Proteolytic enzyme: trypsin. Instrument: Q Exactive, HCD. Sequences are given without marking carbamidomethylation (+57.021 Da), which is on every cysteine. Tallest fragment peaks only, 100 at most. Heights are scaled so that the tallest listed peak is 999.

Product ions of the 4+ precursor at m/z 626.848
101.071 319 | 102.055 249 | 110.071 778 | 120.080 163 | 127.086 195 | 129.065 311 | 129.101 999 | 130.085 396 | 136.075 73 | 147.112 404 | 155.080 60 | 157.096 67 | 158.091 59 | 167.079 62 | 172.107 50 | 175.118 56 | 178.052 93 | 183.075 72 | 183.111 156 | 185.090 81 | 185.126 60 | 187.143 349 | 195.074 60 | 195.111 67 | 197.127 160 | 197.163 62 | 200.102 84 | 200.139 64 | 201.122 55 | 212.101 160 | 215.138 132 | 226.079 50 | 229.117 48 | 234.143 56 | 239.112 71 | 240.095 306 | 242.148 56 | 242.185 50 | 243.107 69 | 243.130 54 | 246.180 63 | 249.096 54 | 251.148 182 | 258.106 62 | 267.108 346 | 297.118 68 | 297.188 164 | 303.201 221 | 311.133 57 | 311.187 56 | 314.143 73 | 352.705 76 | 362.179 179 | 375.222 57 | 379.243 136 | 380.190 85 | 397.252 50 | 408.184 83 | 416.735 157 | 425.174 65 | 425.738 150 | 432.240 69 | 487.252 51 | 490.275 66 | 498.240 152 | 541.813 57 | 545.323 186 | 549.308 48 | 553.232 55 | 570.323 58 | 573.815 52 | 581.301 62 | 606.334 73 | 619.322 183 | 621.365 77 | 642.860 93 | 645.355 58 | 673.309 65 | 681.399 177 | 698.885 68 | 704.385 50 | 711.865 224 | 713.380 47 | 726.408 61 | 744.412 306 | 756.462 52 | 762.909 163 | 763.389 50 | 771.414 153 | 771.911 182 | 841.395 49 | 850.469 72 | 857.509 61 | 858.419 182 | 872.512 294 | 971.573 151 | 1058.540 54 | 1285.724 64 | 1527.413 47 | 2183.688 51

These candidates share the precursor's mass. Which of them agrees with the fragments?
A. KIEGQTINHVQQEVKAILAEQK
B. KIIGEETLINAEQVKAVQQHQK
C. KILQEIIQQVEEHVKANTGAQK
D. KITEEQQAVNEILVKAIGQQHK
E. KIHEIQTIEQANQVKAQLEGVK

KIHEIQTIEQANQVKAQLEGVK, option E. b and y ions matched to peaks: 2 for A, 3 for B, 3 for C, 2 for D and 18 for E.

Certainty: 99%
Annotated peaks: 147.11 = y1, 246.18 = y2, 303.20 = y3, 432.24 = y4, 545.32 = y5, 744.41 = y7, 872.51 = y8, 971.57 = y9, 642.86 = y12^2, 771.41 = y14^2, 242.19 = b2, 379.24 = b3, 127.09 = b3^3, 621.37 = b5, 311.19 = b5^2, 375.22 = b6^2, 850.47 = b7, 425.74 = b7^2, 129.10 = y1-H2O, 130.09 = y1-NH3, 726.41 = y7-H2O, 541.81 = y10-NH3^2, 762.91 = y14-NH3^2, 490.28 = b4-H2O, 416.74 = b7-H2O^2, 314.14 = int. QAN, 362.18 = int. IHE-H2O, 380.19 = int. IHE, 101.07 = imm(Q), 102.06 = imm(E), 110.07 = imm(H), 771.91 = y14^2 13C